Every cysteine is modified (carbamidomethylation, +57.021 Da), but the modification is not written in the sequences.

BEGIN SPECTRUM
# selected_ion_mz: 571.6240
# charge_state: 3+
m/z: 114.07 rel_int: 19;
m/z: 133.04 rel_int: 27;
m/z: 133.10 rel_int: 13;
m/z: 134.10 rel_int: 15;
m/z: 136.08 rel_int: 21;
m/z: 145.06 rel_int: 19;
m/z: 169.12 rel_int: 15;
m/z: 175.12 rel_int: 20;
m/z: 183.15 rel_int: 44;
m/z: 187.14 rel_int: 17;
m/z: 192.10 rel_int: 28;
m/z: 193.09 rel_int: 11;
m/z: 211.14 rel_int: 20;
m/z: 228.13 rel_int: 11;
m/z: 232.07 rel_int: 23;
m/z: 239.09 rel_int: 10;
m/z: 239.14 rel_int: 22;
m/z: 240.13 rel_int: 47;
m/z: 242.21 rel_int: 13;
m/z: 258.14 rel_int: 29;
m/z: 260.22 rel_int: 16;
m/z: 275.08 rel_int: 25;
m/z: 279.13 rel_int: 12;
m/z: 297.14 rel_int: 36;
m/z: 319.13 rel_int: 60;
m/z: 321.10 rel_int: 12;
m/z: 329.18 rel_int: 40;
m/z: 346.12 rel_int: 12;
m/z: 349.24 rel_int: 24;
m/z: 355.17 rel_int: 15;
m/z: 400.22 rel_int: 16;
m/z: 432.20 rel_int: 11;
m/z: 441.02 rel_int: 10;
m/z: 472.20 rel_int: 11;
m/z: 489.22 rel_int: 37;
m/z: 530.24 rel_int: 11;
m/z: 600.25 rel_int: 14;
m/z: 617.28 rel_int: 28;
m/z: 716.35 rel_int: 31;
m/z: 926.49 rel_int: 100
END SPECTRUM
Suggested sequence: [Carbamyl]-TIAACNLPIVQGPCR
Match probability: 0.90
Mods: carbamylation on the N-terminus
Calculated monoisotopic mass: 1711.8498 Da
Share of listed intensity explained: 60%
Cleavages seen: 10 of 14
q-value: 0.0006
Protein's organism: Rattus norvegicus
Precursor neutral mass: 1711.850 Da
Residues whose order the peaks leave open: C5-L7, P8-I9, P13-C14
Fragment assignments:
133.04 → Imm-C(cam)
145.06 → b1
175.12 → y1
183.15 → int LP-CO
211.14 → int LP
228.13 → int NL
232.07 → int AC
240.13 → b2-H2O
258.14 → b2
275.08 → int CN
329.18 → b3
346.12 → int ACN
400.22 → b4
432.20 → y3
472.20 → y4-NH3
489.22 → y4
600.25 → y5-NH3
617.28 → y5
716.35 → y6
926.49 → y8

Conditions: The sample under study is from Rattus norvegicus. Conditions of this sample: method: nanoLC-MS/MS, data-dependent acquisition, label-free. Protein digestion was performed with trypsin.